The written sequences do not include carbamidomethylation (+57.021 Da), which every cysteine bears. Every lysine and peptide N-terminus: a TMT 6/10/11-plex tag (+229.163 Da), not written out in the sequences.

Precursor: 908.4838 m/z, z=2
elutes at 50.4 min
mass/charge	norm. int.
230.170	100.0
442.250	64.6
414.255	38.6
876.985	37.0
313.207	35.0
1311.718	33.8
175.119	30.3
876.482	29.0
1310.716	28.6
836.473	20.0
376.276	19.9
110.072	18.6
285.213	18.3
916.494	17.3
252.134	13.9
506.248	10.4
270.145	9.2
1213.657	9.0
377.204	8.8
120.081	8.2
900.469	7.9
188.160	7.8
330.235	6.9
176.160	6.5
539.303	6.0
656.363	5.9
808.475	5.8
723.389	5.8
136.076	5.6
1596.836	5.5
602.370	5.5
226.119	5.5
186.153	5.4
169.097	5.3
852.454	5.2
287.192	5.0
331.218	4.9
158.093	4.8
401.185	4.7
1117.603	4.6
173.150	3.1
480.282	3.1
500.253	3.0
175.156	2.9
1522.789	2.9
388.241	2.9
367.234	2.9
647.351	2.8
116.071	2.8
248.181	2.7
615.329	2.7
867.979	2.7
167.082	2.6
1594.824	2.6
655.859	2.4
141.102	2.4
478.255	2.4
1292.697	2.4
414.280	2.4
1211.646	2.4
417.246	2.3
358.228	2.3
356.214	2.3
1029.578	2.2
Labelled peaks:
intact tag: 230.17
b2-CH4SO: 442.25
parent-CH4SO^2 M+1: 876.99
y12 M+1: 1311.72
y1: 175.12
parent-CH4SO^2: 876.48
y12: 1310.72
b6-CH4SO: 836.47
y8: 916.49
b2: 506.25
y11: 1213.66
b1: 377.20
b6: 900.47
b3-CH4SO: 539.30
b5-CH4SO: 723.39
y1-NH3: 158.09
y5: 647.35
y12^2: 655.86
a2: 478.26
y12-H2O: 1292.70
y3: 417.25
y9: 1029.58
Ranking:
1. M[Oxidation]EPPSIPATMVLER, probability 0.99
Modifications: oxidation on M1
Chemical formula: C76[13C]4H135N18[15N]O24S2
Theoretical neutral mass: 1814.9473 Da
Explained intensity: 59%
Bonds covered: 8 of 13
From protein: Cardiomyopathy-associated protein 5 (Cmya5, Q70KF4)
Species: Mus musculus
Residues the ladder does not order: P4-S5, P7-T9, M10-V11, L12-E13

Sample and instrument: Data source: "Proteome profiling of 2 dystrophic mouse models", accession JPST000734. The sample material stems from Mus musculus. The sample: strain: C57BL/6 background; material: tibialis anterior muscle; health: mixed: healthy and Duchenne muscular dystrophy models; time: 16 weeks of age; multiplexed genotypes: wild type, mdx, mdx52 (3 mice each); fraction: IEF fraction 50. The proteins were cleaved with trypsin. The peptide ions were fragmented by HCD; the mass spectrometer was Q Exactive.